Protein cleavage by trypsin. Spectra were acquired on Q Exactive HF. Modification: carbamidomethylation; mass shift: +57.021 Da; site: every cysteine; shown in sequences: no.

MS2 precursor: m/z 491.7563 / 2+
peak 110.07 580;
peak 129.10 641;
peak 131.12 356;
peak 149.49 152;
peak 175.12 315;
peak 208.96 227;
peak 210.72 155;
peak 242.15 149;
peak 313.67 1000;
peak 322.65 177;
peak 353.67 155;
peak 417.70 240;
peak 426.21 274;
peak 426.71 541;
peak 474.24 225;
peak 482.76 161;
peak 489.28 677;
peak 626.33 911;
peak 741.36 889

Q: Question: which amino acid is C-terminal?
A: Arginine, R.

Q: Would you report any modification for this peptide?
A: Modifications to report: none.

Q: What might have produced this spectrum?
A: LQDHGKER 95%

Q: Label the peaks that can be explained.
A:
| m/z | ion |
|---|---|
| 110.07 | imm. H |
| 175.12 | y1 |
| 242.15 | b2 |
| 313.67 | y5++ |
| 426.21 | y7-H2O++ |
| 426.71 | y7-NH3++ |
| 482.76 | precursor-H2O++ |
| 489.28 | y4 |
| 626.33 | y5 |
| 741.36 | y6 |

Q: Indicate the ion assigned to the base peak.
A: m/z 313.67, ion y5++, the last 5 residues (HGKER), charge 2+.

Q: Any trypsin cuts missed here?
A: 1, after K6.

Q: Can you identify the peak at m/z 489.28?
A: m/z 489.28 is due to y4, that is, the last 4 residues (GKER), charge 1+.

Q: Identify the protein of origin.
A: WD repeat-containing protein 91 (WDR91, A4D1P6), residues 333 to 340.